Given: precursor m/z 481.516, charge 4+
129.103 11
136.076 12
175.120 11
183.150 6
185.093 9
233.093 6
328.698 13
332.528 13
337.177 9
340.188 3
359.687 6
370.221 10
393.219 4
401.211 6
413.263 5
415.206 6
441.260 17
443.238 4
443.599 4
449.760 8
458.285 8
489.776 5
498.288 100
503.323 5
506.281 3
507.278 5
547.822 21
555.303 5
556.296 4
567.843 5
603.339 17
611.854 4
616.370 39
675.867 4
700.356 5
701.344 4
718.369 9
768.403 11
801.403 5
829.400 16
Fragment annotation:
y1	175.120
y5²⁺	328.698
y6²⁺	393.219
y7²⁺	449.760
y8²⁺	498.288
y8³⁺	332.528
y9²⁺	547.822
y10²⁺	603.339
b4	370.221
b5	441.260
b6	555.303
b7	718.369
b7²⁺	359.687
b8	829.400
b8²⁺	415.206
y6-NH3	768.403
y8-NH3²⁺	489.776
y11-H2O²⁺	675.867
b7-H2O	700.356
b7-NH3	701.344
a5	413.263
a8	801.403
internal PIE	340.188
imm(Y)	136.076
Suggested sequence: RVGGANYQ[-17.0265]VPIEVRPER - high, 90%
Modified residues: ammonia loss on Q8
Elemental formula: C84H135N27O25
Intensity explained: 71%
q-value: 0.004
Source protein: Small ribosomal subunit protein uS7 (rpsG, A0A8S0XVA0)
Location: 79-95
Taxon: Acididesulfobacillus acetoxydans
Precursor neutral mass: 1922.035 Da

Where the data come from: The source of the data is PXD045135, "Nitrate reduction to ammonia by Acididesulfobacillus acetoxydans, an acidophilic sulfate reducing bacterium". The sample analysed here came from Acididesulfobacillus acetoxydans. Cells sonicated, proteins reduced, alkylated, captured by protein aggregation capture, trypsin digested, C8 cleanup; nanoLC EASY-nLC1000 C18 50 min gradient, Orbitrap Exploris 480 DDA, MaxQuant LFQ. Recorded for this sample: strain: DSM 29876; material: cells; medium: anoxic basal medium with glycerol and yeast extract; time: mid-exponential phase; treatment: sulfate as electron acceptor (20 mM sulfate). The digestion used trypsin. The instrument in this experiment was Orbitrap Exploris 480; ions were fragmented by HCD.